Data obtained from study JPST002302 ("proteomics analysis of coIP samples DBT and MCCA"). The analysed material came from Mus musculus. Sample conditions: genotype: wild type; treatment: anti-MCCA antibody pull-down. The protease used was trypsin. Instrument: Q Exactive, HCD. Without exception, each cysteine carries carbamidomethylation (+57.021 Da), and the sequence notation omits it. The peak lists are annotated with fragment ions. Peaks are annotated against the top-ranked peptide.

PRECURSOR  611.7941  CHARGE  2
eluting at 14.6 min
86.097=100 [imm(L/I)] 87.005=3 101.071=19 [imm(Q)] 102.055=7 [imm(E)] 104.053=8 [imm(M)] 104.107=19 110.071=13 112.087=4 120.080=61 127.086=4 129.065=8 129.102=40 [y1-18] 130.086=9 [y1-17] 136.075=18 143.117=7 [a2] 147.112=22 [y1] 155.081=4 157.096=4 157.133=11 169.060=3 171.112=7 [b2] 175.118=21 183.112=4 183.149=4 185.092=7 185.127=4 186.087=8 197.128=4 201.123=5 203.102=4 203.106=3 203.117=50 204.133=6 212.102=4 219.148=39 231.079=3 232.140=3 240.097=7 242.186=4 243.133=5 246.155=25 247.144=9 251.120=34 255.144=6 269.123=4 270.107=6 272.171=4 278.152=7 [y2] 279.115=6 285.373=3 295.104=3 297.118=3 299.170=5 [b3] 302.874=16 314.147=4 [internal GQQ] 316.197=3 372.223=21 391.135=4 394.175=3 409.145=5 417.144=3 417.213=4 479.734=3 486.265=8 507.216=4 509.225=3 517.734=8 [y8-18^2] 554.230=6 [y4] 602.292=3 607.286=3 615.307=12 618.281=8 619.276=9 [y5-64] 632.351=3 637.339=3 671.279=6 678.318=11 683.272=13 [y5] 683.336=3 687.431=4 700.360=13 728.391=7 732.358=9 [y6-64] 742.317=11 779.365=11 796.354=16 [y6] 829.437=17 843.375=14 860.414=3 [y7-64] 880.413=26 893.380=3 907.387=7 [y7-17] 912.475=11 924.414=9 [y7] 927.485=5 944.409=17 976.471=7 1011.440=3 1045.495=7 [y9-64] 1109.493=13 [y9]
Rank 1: IGQQIEM[Oxidation]EMK
Chance of being right: 0.98
Elemental formula: C50H87N13O18S2
Calculated monoisotopic mass: 1221.5733 Da
Precursor mass error: +0.2 ppm
Intensity explained: 32%
From protein: Titin (Ttn, A2ASS6)
Taxon: Mus musculus